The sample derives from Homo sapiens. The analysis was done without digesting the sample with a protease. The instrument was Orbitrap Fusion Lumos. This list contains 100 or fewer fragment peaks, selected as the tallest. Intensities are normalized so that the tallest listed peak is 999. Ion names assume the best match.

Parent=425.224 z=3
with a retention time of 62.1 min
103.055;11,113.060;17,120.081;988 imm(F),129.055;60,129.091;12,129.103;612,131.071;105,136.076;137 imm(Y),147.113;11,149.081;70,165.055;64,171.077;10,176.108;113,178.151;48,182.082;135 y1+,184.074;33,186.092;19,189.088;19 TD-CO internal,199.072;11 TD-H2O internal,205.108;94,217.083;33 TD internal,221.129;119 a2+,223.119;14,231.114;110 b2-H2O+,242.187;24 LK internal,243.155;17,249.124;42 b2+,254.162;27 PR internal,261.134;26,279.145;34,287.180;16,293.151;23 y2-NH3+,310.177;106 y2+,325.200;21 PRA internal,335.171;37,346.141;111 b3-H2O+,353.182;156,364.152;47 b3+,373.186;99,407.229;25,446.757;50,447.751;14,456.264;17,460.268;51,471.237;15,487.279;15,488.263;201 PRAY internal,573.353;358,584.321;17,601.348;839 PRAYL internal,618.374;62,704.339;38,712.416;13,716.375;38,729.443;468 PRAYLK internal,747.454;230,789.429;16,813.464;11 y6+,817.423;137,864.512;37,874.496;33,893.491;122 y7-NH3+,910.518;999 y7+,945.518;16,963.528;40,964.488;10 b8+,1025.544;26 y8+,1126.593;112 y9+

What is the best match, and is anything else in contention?
FTDPRAYLKY [near certain, 99%]

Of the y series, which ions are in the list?
y1, y2, y6, y7, y8 and y9.

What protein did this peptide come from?
1-acyl-sn-glycerol-3-phosphate acyltransferase delta (AGPAT4, Q9NRZ5), residues 76 to 85.

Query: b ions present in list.
b2, b3 and b8.

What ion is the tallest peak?
Ion: y7+. m/z: 910.518. Corresponds to the last 7 residues (PRAYLKY), charge 1+.